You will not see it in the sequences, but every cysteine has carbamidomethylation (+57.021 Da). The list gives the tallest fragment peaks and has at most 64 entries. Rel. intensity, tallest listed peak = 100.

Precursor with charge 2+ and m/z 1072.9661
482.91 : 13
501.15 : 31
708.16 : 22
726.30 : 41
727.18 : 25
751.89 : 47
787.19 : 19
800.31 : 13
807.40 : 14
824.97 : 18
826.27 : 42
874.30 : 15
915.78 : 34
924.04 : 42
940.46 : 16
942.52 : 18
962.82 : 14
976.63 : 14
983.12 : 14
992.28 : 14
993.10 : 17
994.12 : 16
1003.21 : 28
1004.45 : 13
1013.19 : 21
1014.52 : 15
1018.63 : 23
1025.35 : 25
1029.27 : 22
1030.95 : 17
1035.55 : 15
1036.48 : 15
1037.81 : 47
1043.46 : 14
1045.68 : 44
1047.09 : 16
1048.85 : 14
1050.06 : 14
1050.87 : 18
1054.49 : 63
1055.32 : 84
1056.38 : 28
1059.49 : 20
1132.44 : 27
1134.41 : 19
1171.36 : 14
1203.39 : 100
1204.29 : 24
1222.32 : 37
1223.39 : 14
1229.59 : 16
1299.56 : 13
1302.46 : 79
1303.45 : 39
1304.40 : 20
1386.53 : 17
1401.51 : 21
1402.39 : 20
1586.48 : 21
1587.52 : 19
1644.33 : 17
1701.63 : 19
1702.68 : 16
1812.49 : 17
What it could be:
1. EGQEN[Deamidated]GGAVVAEEEEDWPAK (strong)
PTMs: deamidation on N5
Cleavages seen: 10 of 19
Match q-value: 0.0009
Observed mass: 2143.918 Da
Interpreted peaks:
- y10, 1203.39
- y11, 1302.46
- b9-NH3, 826.27
- b8-H2O, 726.30
- y11 M+1, 1303.45
- y17++, 915.78
- y4, 501.15
- y8, 1003.21
- y9, 1132.44
- y10 M+1, 1204.29
- b11, 1013.19
- y12, 1401.51
- y15, 1586.48
- y12 M+1, 1402.39
- y16, 1701.63
- y15 M+1, 1587.52
- y16 M+1, 1702.68
- y7, 874.30

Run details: Untargeted LC-MS runs of samples labelled Opuntia (prickly pear cactus), in two groups coded E and EndoR that were acquired on different occasions. The digest was prepared with trypsin. The method of fragmentation was CID. Expect fragment mass errors of up to 0.5 m/z.